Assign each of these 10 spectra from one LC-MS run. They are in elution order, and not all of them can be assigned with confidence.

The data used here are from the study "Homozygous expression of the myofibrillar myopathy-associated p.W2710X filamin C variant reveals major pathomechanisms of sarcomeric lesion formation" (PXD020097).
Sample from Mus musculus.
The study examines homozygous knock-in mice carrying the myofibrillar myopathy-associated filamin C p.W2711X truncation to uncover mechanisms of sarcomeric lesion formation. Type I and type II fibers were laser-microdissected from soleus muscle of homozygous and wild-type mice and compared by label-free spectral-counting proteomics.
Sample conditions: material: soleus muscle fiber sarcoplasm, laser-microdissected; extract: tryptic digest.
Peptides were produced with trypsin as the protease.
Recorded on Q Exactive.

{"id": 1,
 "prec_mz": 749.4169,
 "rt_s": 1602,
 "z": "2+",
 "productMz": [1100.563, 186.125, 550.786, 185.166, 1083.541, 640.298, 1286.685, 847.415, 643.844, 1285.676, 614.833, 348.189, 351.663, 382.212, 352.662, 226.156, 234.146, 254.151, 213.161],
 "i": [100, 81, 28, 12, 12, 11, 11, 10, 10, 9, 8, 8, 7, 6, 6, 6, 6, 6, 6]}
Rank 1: VLGKPK(+27.99)QEELNSK, probability 85%
Protein's organism: Mus musculus
Precursor neutral mass: 1496.819 Da
Order not fixed by the main ion series: V1-L2, P5-K6, Q7-L10, S12-K13
Matched peaks:
ion	m/z
a(2)+	185.166
int GK	186.125
b(2)+	213.161
int KP	226.156
y(2)+	234.146
int PK(+27.99)	254.151
y(3)+	348.189
int PK(+27.99)Q	382.212
y(9)++	550.786
y(10)++	614.833
int PK(+27.99)QEE	640.298
y(7)+	847.415
y(9)-NH3+	1083.541
y(9)+	1100.563
y(11)+	1285.676
y(11)+ 13C	1286.685

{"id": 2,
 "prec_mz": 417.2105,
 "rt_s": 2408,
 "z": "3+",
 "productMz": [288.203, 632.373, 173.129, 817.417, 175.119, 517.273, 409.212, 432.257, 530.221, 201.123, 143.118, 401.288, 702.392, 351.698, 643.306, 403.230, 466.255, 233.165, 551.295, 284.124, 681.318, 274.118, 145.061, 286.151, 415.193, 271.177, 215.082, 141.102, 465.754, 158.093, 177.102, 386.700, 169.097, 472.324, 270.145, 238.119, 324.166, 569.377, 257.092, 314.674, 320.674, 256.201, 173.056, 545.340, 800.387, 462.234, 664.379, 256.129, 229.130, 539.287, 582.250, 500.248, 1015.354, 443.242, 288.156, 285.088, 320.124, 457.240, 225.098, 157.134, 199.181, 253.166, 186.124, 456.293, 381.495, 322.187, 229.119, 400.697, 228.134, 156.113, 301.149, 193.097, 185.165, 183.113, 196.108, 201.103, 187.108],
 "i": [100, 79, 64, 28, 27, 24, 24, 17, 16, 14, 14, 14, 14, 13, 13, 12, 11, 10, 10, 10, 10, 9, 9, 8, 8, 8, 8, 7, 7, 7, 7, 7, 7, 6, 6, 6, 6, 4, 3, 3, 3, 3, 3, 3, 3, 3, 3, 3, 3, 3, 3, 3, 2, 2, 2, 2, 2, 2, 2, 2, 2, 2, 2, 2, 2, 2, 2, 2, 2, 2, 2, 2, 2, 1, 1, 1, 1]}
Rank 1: DGFIDK(+57.02)NDLR, probability 90%
Protein's organism: Mus musculus
Precursor neutral mass: 1248.610 Da
Order not fixed by the main ion series: D1-G2
Matched peaks:
ion	m/z
a(2)+	145.061
y(1)-NH3+	158.093
b(2)+	173.056
y(1)+	175.119
int ID-CO	201.123
int ID	229.119
y(2)-NH3+	271.177
y(2)+	288.203
int DK(+57.02)	301.149
b(3)+	320.124
y(5)++	351.698
y(6)-NH3++	400.697
y(3)+	403.230
y(6)++	409.212
b(4)-H2O+	415.193
y(7)-NH3++	457.240
y(7)++	465.754
y(4)-NH3+	500.248
y(4)+	517.273
b(5)-H2O+	530.221
y(8)++	539.287
y(5)+	702.392
y(6)-NH3+	800.387
y(6)+	817.417

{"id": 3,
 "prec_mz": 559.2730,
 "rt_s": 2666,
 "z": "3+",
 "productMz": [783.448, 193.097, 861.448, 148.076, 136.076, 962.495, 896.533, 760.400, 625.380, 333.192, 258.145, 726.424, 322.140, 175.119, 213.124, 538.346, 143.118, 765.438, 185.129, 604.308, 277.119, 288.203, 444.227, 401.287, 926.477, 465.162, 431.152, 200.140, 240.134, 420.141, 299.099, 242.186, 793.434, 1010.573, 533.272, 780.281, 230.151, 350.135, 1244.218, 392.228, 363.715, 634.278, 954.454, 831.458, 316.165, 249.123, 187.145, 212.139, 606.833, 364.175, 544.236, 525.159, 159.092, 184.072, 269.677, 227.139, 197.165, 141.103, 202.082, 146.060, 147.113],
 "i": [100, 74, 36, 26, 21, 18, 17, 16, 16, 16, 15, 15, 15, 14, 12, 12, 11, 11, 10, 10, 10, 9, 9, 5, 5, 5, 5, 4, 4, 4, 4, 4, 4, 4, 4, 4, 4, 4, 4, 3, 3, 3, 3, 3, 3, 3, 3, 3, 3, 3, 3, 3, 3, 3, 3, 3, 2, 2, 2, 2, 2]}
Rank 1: (+57.02)-YEDSNNLGTSHLLR, probability 70%
Precursor neutral mass: 1674.797 Da
Matched peaks:
ion	m/z
imm(Y)	136.076
y(1)+	175.119
int SN-H2O	184.072
a(1)+	193.097
int SN	202.082
y(4)++	269.677
y(2)+	288.203
a(2)+	322.140
b(2)+	350.135
y(6)++	363.715
y(7)++	392.228
y(3)+	401.287
int DSNN	431.152
b(3)+	465.162
y(4)+	538.346
y(5)+	625.380
y(6)+	726.424
y(7)-H2O+	765.438
b(6)+	780.281
y(7)+	783.448
y(8)+	896.533
y(9)+	1010.573

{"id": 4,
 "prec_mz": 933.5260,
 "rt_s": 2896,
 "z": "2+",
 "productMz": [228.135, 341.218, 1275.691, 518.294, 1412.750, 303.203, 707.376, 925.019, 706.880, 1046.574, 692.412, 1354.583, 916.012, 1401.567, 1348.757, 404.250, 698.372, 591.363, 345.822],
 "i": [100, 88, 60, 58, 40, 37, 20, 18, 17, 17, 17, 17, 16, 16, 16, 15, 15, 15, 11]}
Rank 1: VQLLHTQNTSLINTK(+27.99)K, probability 90%
Precursor neutral mass: 1865.037 Da
Order not fixed by the main ion series: V1-Q2, N8-I12, K15-K16
Matched peaks:
ion	m/z
b(2)+	228.135
y(2)+	303.203
b(3)+	341.218
y(3)+	404.250
y(4)+	518.294
b(5)+	591.363
b(6)+	692.412
y(12)-NH3++	698.372
y(12)++	706.880
y(12)++ 13C	707.376
precursor-NH3++	925.019
y(9)+	1046.574
y(11)+	1275.691
b(12)+	1348.757
y(12)+	1412.750

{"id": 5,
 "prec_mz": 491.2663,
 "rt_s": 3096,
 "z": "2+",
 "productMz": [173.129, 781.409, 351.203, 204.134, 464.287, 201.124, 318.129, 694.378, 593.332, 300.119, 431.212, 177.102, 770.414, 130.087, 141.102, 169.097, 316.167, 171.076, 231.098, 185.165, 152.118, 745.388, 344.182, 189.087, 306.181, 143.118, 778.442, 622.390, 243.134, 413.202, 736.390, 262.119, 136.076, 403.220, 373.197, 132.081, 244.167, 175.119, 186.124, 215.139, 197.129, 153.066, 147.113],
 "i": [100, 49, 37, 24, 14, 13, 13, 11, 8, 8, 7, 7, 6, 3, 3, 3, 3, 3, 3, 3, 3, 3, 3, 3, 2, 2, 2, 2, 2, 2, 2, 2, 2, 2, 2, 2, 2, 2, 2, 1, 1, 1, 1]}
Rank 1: not identified
Precursor neutral mass: 980.518 Da

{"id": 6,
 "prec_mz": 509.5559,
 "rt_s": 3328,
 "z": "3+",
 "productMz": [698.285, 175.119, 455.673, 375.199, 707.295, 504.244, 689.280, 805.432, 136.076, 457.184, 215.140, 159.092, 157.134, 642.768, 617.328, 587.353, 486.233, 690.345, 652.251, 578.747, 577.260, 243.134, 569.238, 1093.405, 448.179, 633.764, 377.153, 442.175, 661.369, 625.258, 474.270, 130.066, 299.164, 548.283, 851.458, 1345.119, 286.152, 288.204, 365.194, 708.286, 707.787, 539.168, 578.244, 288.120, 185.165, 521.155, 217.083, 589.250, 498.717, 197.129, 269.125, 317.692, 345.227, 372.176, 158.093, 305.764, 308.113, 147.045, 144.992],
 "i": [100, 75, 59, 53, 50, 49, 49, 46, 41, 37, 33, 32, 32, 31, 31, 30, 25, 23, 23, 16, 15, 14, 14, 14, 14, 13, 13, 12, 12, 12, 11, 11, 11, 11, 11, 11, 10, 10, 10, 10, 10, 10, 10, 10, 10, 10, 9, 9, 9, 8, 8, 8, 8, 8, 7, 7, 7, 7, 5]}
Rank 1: IEELEEEIEAER and a calcium ion in place of two protons (+37.947 Da), position not fixed by the fragments, probability 45%; alternatively IEELEEELEAER + a calcium ion in place of two protons (+37.947 Da) (site open), probability 45%
The I/L forms fit the peaks equally well.
Precursor neutral mass: 1525.646 Da
Matched peaks (top candidate):
ion	m/z
y(1)-NH3+	158.093
y(1)+	175.119
a(2)+	215.140
b(2)+	243.134
y(2)-H2O+	286.152
b(3)+	372.176
y(3)+	375.199
y(7)-H2O++	448.179
y(7)++	457.184
y(4)-H2O+	486.233
y(4)+	504.244
int LEEE(+37.95)	539.168
y(9)-H2O++	569.238
y(9)++	578.244
y(5)+	617.328
y(10)-H2O++	633.764
y(10)++	642.768
y(11)-H2O++	698.285
y(11)++	707.295

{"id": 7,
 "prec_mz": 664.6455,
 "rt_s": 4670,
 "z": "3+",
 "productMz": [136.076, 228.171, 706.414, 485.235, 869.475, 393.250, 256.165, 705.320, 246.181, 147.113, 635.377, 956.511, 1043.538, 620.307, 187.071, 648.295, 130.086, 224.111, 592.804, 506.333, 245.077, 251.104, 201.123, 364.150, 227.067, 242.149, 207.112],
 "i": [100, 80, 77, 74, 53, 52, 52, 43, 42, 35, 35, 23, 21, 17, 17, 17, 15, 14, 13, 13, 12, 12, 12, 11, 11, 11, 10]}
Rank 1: (+57.02)-VVNDYGEDSSYAELFVK, probability 75%
Precursor neutral mass: 1990.915 Da
Matched peaks:
ion	m/z
y(1)-NH3+	130.086
imm(Y)	136.076
y(1)+	147.113
int GE	187.071
int ED-H2O	227.067
a(2)+	228.171
int ED	245.077
y(2)+	246.181
int SY	251.104
b(2)+	256.165
int YAE	364.150
y(3)+	393.250
b(4)+	485.235
y(4)+	506.333
a(5)+	620.307
y(5)+	635.377
b(5)+	648.295
b(6)+	705.320
y(6)+	706.414
y(7)+	869.475
y(8)+	956.511
y(9)+	1043.538

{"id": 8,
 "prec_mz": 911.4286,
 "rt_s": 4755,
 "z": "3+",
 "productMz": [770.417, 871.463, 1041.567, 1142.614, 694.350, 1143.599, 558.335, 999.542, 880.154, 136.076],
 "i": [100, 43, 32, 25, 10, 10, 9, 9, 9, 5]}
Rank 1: STEEC(+57.02)LSYFGVSETTGLTPDQVK(+27.99)R, probability 40%
Precursor neutral mass: 2731.264 Da
Matched peaks:
ion	m/z
imm(Y)	136.076
y(4)+	558.335
y(6)+	770.417
y(7)+	871.463
y(9)+	1041.567
y(10)+	1142.614

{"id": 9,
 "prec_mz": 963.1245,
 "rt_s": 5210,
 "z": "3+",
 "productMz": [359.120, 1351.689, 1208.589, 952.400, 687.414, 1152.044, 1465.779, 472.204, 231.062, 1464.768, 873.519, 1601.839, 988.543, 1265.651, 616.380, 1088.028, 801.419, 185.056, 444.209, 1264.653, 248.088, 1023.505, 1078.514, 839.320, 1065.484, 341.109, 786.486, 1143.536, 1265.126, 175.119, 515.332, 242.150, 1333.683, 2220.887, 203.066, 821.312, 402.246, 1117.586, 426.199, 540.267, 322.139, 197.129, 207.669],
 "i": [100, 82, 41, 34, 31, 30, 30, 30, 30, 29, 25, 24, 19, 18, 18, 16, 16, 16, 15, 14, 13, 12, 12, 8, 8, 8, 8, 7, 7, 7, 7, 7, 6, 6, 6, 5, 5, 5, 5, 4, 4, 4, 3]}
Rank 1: DDQILEEN(+0.98)DNVHISFEDSVATLQVR, probability 50%; alternatively DDQILEENDN(+0.98)VHISFEDSVATLQVR, probability 40%
These differ only in where the modification sits.
Protein's organism: Mus musculus
Precursor neutral mass: 2886.352 Da
Matched peaks (top candidate):
ion	m/z
y(1)+	175.119
a(2)+	203.066
b(2)+	231.062
int QI	242.150
b(3)-H2O+	341.109
b(3)+	359.120
y(3)+	402.246
a(4)+	444.209
b(4)+	472.204
y(4)+	515.332
y(5)+	616.380
y(6)+	687.414
y(7)+	786.486
y(14)++	801.419
y(8)+	873.519
y(9)+	988.543
y(19)-H2O++	1078.514
y(10)+	1117.586
y(20)-NH3++	1143.536
y(20)++	1152.044
y(21)++	1208.589
y(11)+	1264.653
y(22)++	1265.126
y(11)+ 13C	1265.651
y(12)-H2O+	1333.683
y(12)+	1351.689
y(13)+	1464.768
y(13)+ 13C	1465.779
y(14)+	1601.839

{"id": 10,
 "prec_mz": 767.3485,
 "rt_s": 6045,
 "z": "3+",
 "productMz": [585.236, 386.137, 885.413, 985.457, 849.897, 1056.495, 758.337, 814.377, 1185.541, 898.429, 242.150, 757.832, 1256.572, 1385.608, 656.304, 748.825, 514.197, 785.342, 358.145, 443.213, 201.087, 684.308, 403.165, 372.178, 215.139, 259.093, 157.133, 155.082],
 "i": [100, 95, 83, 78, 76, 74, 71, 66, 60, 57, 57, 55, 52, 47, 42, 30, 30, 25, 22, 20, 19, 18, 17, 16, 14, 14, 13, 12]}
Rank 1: C(+57.02)ELQAALEEAEASLEH(+57.02)EEGK, probability 30%; alternatively C(+57.02)EIQAALEEAEASLEH(+57.02)EEGK, probability 30%; alternatively C(+57.02)ELQAALEEAEASLEHEE(+57.02)GK, probability 5%; alternatively C(+57.02)ELQAALEEAEASLEHE(+57.02)EGK, probability 5%
Precursor neutral mass: 2299.024 Da
Matched peaks (top candidate):
ion	m/z
int EA	201.087
int LQ	242.150
int EE	259.093
int LEE	372.178
b(3)+	403.165
int ALEE	443.213
b(4)-NH3+	514.197
b(5)-NH3+	585.236
y(5)+	656.304
y(12)-H2O++	684.308
y(13)-H2O++	748.825
y(13)++	757.832
y(13)++ 13C	758.337
y(6)+	785.342
y(14)++	814.377
y(15)++	849.897
y(16)++	885.413
y(7)+	898.429
y(8)+	985.457
y(9)+	1056.495
y(10)+	1185.541
y(11)+	1256.572
y(12)+	1385.608